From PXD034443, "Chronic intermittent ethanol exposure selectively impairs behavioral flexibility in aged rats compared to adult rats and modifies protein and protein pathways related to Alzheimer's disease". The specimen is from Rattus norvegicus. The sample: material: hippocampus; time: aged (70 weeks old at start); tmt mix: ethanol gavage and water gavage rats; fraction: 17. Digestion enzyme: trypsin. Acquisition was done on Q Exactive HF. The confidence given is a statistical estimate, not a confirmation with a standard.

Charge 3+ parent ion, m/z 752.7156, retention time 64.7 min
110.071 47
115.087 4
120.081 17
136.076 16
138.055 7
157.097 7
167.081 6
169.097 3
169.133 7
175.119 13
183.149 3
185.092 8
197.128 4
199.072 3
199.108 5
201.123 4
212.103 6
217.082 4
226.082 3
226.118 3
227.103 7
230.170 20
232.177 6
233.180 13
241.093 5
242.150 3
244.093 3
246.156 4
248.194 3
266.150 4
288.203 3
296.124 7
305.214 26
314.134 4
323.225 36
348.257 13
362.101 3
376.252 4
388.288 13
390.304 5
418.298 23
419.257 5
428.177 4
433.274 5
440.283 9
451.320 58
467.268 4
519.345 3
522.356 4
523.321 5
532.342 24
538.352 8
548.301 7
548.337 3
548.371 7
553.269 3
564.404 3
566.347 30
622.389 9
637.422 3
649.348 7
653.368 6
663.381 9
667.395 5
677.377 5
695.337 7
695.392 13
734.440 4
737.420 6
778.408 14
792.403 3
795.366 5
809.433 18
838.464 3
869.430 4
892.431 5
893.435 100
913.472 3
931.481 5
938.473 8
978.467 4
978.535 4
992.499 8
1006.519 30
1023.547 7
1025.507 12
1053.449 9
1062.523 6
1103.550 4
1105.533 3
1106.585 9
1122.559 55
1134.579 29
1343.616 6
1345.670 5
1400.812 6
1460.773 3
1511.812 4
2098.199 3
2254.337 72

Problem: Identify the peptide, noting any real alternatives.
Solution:
1) [TMTpro]-INMDDLQPSENEDK[TMTpro] [99%]

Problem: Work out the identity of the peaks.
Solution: b5 = 893.44, y1 = 451.32, y7 = 1122.56, y2 = 566.35, b6 = 1006.52, b7 = 1134.58, tag ion = 305.21, b2 = 532.34, b1 = 418.30, y4 = 809.43, b4 = 778.41, y3 = 695.39, y6 = 1025.51, a7 = 1106.59, b3 = 663.38, PS internal = 185.09, y5 = 938.47, PS-28 internal = 157.10, PSE-18 internal = 296.12, PS-18 internal = 167.08, y3-18 = 677.38, a1 = 390.30, PSEN internal = 428.18, PSE internal = 314.13, SE internal = 217.08, y7-17 = 1105.53, y7-17^2+ = 553.27, LQ internal = 242.15, QP internal = 226.12, SE-18 internal = 199.07, y4-17 = 792.40, EN internal = 244.09, EN-18 internal = 226.08, MDD internal = 362.10, y2-18 = 548.34

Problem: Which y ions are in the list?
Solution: y1, y2, y3, y4, y5, y6 and y7.